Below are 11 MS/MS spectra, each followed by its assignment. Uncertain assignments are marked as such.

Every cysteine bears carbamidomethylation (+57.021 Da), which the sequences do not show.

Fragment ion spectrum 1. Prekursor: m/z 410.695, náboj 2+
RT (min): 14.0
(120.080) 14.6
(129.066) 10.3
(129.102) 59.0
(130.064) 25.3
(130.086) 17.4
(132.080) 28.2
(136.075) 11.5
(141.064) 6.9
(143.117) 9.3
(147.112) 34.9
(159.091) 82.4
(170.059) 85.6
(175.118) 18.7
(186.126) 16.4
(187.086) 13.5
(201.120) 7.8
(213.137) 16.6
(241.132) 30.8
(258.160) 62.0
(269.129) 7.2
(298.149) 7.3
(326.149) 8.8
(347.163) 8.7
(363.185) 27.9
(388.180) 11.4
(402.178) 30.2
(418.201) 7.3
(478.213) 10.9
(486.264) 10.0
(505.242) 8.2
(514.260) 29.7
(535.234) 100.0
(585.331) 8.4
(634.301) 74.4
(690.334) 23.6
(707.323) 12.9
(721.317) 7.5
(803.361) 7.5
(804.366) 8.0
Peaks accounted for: 129.102: y1-H2O, 130.086: y1-NH3, 147.112: y1, 159.091: imm. W, 258.160: a2, 363.185: y3, 402.178: precursor-NH3^2+, 478.213: y4, 535.234: y5, 634.301: y6
Putative IDs:
  WVGDSEK | 95%
Molecular formula: C36H53N9O13; Theoretical neutral mass: 819.3763 Da

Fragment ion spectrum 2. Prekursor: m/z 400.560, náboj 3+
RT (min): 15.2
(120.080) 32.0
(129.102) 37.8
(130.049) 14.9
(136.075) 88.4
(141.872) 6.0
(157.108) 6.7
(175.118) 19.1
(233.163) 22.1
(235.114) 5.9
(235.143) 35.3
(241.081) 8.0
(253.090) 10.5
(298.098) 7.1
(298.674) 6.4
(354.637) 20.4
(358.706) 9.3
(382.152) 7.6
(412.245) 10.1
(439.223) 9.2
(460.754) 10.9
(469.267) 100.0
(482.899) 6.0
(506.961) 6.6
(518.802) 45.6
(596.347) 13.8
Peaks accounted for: 136.075: imm. Y, 157.108: y1-H2O, 175.118: y1, 235.143: a2, 298.674: y5^2+, 412.245: y7^2+, 460.754: y8-NH3^2+, 469.267: y8^2+, 518.802: y9^2+, 596.347: y5
Putative IDs:
  YVNARPPVQR | 90%
Molecular formula: C53H86N18O14; Theoretical neutral mass: 1198.6571 Da; Taxon: Caenorhabditis elegans

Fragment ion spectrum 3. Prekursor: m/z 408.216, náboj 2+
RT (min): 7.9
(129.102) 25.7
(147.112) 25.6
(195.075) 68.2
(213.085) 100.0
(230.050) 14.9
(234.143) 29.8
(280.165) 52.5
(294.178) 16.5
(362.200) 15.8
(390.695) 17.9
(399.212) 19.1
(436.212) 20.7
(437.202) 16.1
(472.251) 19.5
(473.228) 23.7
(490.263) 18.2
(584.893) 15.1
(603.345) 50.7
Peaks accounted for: 129.102: y1-H2O, 147.112: y1, 195.075: b2-H2O, 213.085: b2, 362.200: y3, 399.212: precursor-H2O^2+, 436.212: b4-H2O, 437.202: b4-NH3, 472.251: y4-H2O, 473.228: y4-NH3, 490.263: y4, 603.345: y5
Putative IDs:
  (pyro)-QTLQSQK | 85%
Molecular formula: C34H58N10O13; Theoretical neutral mass: 814.4185 Da; Taxon: Caenorhabditis elegans

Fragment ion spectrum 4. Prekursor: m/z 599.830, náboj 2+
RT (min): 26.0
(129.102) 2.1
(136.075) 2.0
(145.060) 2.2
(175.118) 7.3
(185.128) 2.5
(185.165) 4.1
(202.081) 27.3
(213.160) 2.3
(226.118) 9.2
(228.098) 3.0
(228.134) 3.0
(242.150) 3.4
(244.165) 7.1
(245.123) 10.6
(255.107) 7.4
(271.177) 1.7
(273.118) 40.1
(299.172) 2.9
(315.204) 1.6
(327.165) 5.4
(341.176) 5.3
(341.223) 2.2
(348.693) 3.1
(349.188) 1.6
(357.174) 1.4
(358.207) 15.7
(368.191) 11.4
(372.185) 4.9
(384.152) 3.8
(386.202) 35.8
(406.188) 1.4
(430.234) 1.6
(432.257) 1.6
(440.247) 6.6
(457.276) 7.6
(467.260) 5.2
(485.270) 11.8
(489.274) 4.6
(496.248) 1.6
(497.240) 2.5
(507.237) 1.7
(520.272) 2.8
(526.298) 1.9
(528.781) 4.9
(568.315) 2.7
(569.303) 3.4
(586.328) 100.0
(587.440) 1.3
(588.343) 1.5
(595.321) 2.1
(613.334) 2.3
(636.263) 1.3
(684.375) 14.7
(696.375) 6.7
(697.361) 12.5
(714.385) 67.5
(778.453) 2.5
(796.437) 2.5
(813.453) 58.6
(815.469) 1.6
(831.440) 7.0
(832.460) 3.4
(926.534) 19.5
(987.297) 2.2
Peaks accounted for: no ion series assigned
Putative IDs: unassigned

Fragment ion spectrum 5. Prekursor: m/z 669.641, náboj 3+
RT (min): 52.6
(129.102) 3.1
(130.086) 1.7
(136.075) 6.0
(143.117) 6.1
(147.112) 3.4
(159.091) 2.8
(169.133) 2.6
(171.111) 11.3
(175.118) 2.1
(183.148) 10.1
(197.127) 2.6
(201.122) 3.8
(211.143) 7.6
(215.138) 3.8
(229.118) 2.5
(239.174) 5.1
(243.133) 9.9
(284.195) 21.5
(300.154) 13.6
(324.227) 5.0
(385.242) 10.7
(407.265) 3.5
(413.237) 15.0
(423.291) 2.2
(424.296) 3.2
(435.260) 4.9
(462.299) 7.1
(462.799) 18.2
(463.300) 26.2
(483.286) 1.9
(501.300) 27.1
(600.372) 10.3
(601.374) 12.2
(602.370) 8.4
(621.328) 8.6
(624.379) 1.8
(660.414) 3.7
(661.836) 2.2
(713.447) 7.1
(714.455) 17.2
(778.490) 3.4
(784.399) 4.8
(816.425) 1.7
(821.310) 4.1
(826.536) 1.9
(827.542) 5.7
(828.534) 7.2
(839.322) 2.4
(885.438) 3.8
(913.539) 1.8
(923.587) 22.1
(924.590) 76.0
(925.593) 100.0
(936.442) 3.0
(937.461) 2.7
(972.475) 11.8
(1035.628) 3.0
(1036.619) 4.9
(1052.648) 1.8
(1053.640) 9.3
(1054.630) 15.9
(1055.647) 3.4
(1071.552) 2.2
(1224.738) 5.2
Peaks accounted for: 136.075: imm. Y, 175.118: y1, 621.328: y5, 784.399: y6, 821.310: b7-H2O, 839.322: b7, 885.438: y7, 972.475: y8, 1071.552: y9
Putative IDs:
  VDCFSETPVSTYGEFLR | 90%
Molecular formula: C89H131N21O30S; Theoretical neutral mass: 2005.9091 Da; Taxon: Caenorhabditis elegans

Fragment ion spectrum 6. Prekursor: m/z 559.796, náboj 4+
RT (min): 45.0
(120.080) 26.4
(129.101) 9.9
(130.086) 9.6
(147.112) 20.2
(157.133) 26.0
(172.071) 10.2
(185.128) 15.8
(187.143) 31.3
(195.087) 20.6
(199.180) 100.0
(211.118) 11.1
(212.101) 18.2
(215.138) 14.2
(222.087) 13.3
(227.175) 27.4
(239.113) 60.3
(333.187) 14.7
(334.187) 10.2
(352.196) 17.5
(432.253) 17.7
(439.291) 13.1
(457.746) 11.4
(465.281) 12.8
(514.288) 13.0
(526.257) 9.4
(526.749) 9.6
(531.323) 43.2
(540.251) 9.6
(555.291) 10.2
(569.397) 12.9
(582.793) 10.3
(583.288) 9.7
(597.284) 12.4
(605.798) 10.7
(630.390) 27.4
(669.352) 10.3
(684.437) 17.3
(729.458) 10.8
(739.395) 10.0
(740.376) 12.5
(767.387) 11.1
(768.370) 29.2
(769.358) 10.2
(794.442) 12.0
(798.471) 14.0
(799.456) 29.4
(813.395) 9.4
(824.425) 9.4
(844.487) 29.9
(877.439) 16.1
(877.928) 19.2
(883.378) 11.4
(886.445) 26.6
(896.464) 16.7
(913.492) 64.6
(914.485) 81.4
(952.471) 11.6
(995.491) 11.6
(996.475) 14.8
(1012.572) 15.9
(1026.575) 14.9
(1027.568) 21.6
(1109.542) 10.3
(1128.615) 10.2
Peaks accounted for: no ion series assigned
Putative IDs: unknown

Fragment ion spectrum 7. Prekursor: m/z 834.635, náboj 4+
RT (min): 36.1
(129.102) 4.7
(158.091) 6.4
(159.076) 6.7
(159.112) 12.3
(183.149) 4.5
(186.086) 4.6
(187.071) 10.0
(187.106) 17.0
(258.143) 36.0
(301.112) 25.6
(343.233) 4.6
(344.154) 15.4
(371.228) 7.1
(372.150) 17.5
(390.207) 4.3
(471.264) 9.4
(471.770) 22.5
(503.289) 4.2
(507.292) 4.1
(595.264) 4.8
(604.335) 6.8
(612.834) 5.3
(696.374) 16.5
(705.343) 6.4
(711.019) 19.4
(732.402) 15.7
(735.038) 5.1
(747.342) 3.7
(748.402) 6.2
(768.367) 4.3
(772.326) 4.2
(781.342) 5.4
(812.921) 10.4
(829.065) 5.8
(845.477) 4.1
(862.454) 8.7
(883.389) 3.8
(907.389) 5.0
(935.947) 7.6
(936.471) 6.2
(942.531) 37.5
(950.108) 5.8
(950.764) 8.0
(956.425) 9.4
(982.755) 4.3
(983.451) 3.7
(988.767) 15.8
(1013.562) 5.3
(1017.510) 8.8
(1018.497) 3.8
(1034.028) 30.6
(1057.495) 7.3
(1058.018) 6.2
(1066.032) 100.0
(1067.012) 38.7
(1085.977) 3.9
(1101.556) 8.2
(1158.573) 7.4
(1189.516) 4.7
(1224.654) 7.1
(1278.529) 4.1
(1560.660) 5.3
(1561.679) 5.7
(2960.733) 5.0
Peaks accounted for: no ion series assigned
Putative IDs: unassigned

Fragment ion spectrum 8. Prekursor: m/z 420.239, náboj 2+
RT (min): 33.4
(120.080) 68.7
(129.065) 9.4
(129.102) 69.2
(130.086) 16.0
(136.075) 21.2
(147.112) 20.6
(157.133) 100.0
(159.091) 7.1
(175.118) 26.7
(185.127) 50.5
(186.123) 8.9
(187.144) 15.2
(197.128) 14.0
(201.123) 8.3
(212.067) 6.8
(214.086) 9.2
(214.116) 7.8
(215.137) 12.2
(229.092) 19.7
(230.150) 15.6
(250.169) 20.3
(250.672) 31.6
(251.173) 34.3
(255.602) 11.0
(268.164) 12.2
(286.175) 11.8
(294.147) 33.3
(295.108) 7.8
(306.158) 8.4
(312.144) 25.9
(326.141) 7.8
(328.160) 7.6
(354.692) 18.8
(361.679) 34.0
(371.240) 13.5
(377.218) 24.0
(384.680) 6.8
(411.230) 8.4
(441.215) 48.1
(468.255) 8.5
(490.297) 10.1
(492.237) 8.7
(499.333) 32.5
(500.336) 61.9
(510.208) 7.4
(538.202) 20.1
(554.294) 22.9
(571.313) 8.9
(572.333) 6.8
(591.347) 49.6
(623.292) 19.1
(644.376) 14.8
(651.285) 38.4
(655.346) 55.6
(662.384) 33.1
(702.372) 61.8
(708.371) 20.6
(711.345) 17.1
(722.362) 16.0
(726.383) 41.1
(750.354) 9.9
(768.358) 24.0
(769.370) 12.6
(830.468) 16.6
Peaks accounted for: 120.080: imm. F, 129.102: y1-H2O, 130.086: y1-NH3, 147.112: y1, 157.133: a2, 185.127: b2, 230.150: y2-CH4SO, 268.164: b3-H2O, 286.175: b3, 294.147: y2, 354.692: y6-H2O^2+, 377.218: y3-CH4SO, 411.230: precursor-H2O^2+, 441.215: y3, 490.297: y4-CH4SO, 554.294: y4, 591.347: y5-CH4SO, 655.346: y5, 662.384: y6-CH4SO, 708.371: y6-H2O, 726.383: y6
Putative IDs:
  LATLFM(ox)K | 95%
Molecular formula: C39H66N8O10S; Theoretical neutral mass: 838.4623 Da; Taxon: Caenorhabditis elegans

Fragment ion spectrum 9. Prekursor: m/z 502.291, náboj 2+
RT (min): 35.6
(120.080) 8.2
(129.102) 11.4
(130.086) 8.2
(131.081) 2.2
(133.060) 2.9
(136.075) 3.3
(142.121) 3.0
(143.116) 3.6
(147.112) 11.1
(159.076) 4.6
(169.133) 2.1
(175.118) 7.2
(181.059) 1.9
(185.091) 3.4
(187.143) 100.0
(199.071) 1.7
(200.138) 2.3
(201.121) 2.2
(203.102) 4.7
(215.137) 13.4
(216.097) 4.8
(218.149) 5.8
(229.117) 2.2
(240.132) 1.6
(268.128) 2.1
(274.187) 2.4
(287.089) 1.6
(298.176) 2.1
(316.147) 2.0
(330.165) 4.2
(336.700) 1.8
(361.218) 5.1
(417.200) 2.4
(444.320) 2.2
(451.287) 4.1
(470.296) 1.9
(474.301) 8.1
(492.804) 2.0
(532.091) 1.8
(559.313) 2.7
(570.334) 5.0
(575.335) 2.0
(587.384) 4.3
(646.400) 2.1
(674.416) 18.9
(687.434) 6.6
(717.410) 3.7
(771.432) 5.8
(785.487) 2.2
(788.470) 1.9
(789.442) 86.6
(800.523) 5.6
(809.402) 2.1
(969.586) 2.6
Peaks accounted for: 175.118: y1, 187.143: a2, 201.121: int. SL, 215.137: b2, 229.117: int. ID, 316.147: int. IDS, 330.165: b3, 361.218: y3, 417.200: b4, 474.301: y4, 587.384: y5, 674.416: y6, 771.432: y7-H2O, 789.442: y7
Putative IDs:
  TIDSLIVSR | 85%
Molecular formula: C43H78N12O15; Theoretical neutral mass: 1002.5710 Da

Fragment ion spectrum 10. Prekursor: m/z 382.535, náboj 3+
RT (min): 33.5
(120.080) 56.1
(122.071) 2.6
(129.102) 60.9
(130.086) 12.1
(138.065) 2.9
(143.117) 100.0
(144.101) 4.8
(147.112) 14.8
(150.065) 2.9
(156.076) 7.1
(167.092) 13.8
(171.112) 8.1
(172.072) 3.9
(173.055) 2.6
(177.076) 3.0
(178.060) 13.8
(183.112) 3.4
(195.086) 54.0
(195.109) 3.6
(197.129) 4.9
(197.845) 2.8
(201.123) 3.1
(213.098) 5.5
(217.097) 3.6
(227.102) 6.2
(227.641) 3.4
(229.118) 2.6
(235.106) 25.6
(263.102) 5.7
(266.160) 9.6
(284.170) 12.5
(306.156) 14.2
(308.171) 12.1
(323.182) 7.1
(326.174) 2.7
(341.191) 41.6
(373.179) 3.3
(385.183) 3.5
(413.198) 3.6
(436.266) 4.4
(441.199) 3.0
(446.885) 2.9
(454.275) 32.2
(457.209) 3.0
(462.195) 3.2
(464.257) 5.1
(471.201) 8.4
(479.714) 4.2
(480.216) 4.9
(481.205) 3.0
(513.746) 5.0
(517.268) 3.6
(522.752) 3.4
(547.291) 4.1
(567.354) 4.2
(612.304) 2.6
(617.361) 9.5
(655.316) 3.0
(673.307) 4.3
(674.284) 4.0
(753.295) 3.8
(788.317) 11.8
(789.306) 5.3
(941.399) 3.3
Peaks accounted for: no ion series assigned
Putative IDs: unknown

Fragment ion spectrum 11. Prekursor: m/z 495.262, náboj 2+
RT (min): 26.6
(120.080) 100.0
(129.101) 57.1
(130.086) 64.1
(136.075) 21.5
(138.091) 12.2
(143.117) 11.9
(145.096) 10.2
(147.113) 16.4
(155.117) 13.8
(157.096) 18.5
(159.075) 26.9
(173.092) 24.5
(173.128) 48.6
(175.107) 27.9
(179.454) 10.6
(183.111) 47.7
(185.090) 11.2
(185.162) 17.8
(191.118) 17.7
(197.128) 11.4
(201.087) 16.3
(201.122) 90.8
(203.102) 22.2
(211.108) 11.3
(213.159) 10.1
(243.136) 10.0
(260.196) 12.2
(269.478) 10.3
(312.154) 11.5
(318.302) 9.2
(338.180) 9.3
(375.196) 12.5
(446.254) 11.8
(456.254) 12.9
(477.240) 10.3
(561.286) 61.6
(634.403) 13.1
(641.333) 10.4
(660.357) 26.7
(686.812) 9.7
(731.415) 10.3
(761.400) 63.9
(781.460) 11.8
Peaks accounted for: 129.101: y1-H2O, 130.086: y1-NH3, 147.113: y1, 201.122: a2, 211.108: b2-H2O, 260.196: y2, 312.154: b3-H2O, 446.254: y4, 561.286: y5, 660.357: y6, 761.400: y7
Putative IDs:
  EVTVDDALK | 98%
Molecular formula: C42H72N10O17; Theoretical neutral mass: 988.5077 Da; Taxon: Caenorhabditis elegans

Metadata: Organism of origin: Caenorhabditis elegans. Conditions of this sample: material: embryos; treatment: heat stress (26 °C); extract: GFP-Trap immunoprecipitation. The proteins were cleaved with trypsin. For these measurements the instrument was Orbitrap Exploris 480 and fragmentation was done by HCD.